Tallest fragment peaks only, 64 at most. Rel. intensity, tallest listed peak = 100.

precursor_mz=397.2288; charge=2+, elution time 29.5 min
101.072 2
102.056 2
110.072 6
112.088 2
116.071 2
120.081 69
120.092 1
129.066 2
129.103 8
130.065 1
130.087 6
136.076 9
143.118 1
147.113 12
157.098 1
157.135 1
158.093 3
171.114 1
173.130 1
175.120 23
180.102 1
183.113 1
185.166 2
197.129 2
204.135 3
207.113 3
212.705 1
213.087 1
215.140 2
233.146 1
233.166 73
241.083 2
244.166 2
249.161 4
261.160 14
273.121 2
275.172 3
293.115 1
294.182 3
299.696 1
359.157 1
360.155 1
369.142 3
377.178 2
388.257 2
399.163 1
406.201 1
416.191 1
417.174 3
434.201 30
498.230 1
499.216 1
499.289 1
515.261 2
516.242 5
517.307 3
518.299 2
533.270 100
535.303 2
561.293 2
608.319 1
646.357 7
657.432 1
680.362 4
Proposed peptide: IYELAGK (0.90)
Chemical formula: C37H60N8O11; Calculated monoisotopic mass: 792.4382 Da; Cleavages seen: 6 of 6; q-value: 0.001; Source protein: Chromodomain-helicase-DNA-binding protein 1-like (CHD1L, Q86WJ1); Organism: Homo sapiens; Observed mass: 792.443 Da; Order taken from the database: none
Fragment matches: {"147.11": "y1", "136.08": "imm. Y", "129.10": "y1-H2O", "130.09": "y1-NH3", "680.36": "y6", "249.16": "a2", "204.14": "y2", "517.31": "y5", "275.17": "y3", "102.06": "imm. E", "388.26": "y4", "406.20": "b3", "499.29": "y5-H2O"}

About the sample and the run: Sample species: Homo sapiens. Sample conditions: strain: U-2 OS; material: cells. Proteins were subjected to digestion with trypsin. Instrument used: Q Exactive HF. Fragmentation used: HCD.